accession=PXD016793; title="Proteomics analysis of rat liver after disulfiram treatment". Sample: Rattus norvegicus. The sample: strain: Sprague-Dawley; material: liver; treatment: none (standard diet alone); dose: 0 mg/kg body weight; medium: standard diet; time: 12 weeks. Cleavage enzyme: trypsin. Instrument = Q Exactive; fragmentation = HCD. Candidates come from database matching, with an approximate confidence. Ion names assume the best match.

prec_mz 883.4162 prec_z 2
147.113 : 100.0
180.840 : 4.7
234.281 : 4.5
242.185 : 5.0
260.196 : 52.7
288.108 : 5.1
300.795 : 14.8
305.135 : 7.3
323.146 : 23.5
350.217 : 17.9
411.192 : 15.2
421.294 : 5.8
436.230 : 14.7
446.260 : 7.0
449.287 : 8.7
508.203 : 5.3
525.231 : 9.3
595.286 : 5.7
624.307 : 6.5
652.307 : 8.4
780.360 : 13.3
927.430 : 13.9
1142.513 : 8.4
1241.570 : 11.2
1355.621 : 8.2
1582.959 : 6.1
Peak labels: 147.113 [y1]; 242.185 [y2-H2O]; 260.196 [y2]; 305.135 [b3-H2O]; 323.146 [b3]; 411.192 [y3]; 436.230 [b4]; 508.203 [y4-NH3]; 525.231 [y4]; 624.307 [y5]; 652.307 [b6]; 780.360 [b7]; 927.430 [b8]; 1142.513 [b10]; 1241.570 [b11]; 1355.621 [b12]
Ranked matches: {"GQHLSEQFSQVNC(triox)LK": "90%"}
Mods: trioxidation on C13
Calculated monoisotopic mass: 1764.8101 Da
Precursor mass error: +4.4 ppm
Intensity explained: 79%
Protein: Glutathione S-transferase theta-2 (Gstt2, P30713)
Location: 38-52
Species: Rattus norvegicus
Order taken from the database: G1-H3, S5-E6, S9-Q10